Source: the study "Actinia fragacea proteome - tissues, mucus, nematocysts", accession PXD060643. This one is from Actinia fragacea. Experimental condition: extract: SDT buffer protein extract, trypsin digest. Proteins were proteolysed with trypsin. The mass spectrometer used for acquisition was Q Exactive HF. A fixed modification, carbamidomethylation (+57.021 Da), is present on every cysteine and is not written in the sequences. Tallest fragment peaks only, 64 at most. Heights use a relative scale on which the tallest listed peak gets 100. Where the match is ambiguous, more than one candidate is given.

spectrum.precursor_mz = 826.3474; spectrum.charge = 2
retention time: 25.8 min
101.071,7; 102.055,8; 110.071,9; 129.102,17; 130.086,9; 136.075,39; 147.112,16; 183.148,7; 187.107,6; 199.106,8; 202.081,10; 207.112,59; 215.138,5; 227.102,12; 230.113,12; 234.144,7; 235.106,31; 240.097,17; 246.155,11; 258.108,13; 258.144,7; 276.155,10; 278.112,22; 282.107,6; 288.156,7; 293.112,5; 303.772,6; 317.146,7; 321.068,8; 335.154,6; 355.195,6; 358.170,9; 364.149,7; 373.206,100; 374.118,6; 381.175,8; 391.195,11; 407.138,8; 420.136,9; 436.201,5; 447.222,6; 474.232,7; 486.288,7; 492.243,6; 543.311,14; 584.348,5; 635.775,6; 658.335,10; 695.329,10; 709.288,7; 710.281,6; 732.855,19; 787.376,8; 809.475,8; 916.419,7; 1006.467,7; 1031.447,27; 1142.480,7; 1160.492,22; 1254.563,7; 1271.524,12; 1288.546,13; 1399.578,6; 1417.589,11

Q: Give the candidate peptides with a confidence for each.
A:
* AYEQEDEEDGLPEK: highly likely

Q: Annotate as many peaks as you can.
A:
y1: 147.11
y2: 276.16
y3: 373.21
y4: 486.29
y5: 543.31
y6: 658.34
y7: 787.38
y8: 916.42
y9: 1031.45
y10: 1160.49
y11: 1288.55
y12: 1417.59
b2: 235.11
b3: 364.15
y1-18: 129.10
y1-17: 130.09
y2-18: 258.14
y3-18: 355.20
y10-18: 1142.48
y11-17: 1271.52
y11-18^2: 635.78
y12-18: 1399.58
a2: 207.11
PE-28 internal: 199.11
PE internal: 227.10
EQ-28 internal: 230.11
EQ-18 internal: 240.10
EQ internal: 258.11
YE internal: 293.11
EDE internal: 374.12
imm(Q): 101.07
imm(E): 102.06
imm(Y): 136.08

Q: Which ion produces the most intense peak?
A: m/z: 373.206 | Ion: y3 | Description: the last 3 residues (PEK), charge 1+

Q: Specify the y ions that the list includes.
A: y1, y2, y3, y4, y5, y6, y7, y8, y9, y10, y11 and y12.

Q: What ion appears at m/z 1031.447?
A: What appears at m/z 1031.447 is y9, namely the last 9 residues (DEEDGLPEK), charge 1+.

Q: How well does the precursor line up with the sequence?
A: Compared with the calculated m/z (826.3521), the error amounts to -5.7 ppm.